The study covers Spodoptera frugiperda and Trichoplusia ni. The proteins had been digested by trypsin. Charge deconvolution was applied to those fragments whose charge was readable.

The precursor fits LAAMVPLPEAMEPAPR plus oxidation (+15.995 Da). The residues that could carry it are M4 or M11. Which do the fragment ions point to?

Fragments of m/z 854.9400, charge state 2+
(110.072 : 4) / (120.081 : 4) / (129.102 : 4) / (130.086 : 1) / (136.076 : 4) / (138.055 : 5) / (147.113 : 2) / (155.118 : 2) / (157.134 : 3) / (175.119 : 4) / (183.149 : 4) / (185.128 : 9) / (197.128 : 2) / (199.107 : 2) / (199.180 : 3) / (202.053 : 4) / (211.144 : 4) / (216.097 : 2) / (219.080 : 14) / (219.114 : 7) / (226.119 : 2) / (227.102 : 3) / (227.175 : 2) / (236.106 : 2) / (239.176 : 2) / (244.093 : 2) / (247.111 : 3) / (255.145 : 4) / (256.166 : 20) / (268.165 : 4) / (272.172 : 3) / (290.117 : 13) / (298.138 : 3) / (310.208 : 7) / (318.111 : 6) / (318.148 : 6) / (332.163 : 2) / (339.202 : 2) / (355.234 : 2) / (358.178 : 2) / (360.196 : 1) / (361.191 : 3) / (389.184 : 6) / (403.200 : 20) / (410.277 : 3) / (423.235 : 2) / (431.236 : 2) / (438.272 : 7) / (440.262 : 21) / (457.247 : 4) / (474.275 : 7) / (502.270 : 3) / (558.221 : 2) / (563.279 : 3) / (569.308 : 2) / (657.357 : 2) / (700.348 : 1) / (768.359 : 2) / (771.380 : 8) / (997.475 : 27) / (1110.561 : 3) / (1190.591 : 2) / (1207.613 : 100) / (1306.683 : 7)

The site that agrees with b4 at 403.200, y9 at 997.475 and y11 at 1207.613 is M4 and not M11. Position of the modification: M4. Written out: LAAM[+15.9949]VPLPEAMEPAPR.

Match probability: 0.99
What each peak is:
y1	175.119
y2	272.172
y4	440.262
y5	569.308
y6	700.348
y7	771.380
y9	997.475
y10	1110.561
y11	1207.613
y12	1306.683
b2	185.128
b3	256.166
b4	403.200
b5	502.270
y2-NH3	255.145
y4-NH3	423.235
y11-NH3	1190.591
b4-CH4SO	339.202
b5-CH4SO	438.272
a2	157.134
a5	474.275
PL-CO internal	183.149
VP internal	197.128
PE-CO internal	199.107
PL internal	211.144
AM[+15.9949] internal	219.080
M[+15.9949]V-CO internal	219.114
PE internal	227.102
M[+15.9949]V internal	247.111
AAM[+15.9949] internal	290.117
PEA internal	298.138
AM[+15.9949]V internal	318.148
AAM[+15.9949]V internal	389.184
M[+15.9949]VPL internal	457.247
PEAME internal	558.221